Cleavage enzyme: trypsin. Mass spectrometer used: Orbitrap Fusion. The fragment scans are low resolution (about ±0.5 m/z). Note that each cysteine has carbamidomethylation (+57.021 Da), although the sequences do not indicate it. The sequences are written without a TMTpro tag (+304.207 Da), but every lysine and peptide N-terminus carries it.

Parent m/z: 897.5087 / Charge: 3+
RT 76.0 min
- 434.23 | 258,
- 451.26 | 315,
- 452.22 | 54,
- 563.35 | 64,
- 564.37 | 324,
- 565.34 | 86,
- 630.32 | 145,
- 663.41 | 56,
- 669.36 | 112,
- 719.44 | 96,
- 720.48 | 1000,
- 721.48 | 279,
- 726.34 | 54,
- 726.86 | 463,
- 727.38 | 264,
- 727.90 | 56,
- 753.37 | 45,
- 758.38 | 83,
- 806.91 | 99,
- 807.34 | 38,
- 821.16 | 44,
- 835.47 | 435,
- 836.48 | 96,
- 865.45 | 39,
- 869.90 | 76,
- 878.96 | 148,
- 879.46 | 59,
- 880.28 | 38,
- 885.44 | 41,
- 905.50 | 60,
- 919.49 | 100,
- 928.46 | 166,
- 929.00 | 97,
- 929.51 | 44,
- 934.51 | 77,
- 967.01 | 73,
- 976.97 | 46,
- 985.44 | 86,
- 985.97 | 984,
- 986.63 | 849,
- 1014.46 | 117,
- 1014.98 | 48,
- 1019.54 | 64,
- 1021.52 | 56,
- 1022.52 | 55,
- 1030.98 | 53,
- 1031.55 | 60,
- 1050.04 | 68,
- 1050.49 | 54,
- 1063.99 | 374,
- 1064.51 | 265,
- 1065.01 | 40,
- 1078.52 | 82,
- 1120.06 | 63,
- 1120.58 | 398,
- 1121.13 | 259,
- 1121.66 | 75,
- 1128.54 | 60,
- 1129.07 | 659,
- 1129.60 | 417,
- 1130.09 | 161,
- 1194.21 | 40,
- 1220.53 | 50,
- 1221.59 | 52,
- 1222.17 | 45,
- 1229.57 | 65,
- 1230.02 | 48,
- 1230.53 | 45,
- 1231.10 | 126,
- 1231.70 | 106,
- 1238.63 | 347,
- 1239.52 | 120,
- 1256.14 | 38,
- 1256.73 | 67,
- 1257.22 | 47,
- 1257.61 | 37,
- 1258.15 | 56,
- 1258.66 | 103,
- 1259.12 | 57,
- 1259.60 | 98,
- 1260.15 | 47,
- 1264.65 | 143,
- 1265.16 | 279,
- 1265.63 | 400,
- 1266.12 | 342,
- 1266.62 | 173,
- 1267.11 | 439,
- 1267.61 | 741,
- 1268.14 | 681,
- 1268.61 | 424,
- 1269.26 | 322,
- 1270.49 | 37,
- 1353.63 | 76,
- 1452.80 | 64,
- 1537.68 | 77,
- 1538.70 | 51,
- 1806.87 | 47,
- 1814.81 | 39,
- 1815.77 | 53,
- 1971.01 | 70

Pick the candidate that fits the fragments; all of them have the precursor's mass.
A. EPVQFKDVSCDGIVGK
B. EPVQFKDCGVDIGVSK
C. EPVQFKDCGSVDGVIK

C. Matching b and y ions: 17 for A, 20 for B and 28 for C.

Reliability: 99%
Fragment ions: 434.23 = b_1, 451.26 = y_1, 452.22 = y_1+i, 564.37 = y_2, 565.34 = y_2+i, 630.32 = b_3, 663.41 = y_3, 669.36 = b_6^2, 720.48 = y_4, 721.48 = y_4+i, 726.86 = b_7^2, 758.38 = b_4, 806.91 = b_8^2, 835.47 = y_5, 836.48 = y_5+i, 869.90 = b_10-H2O^2, 878.96 = b_10^2, 905.50 = b_5, 919.49 = b_11-H2O^2, 928.46 = b_11^2, 934.51 = y_6, 967.01 = y_12^2, 976.97 = b_12-H2O^2, 985.97 = b_12^2, 1014.46 = b_13^2, 1021.52 = y_7, 1031.55 = y_13^2, 1063.99 = b_14^2, 1078.52 = y_8, 1120.58 = b_15^2, 1129.07 = y_15^2, 1221.59 = y_9-NH3, 1238.63 = y_9, 1239.52 = y_9+i, 1353.63 = y_10, 1452.80 = b_7, 1971.01 = b_12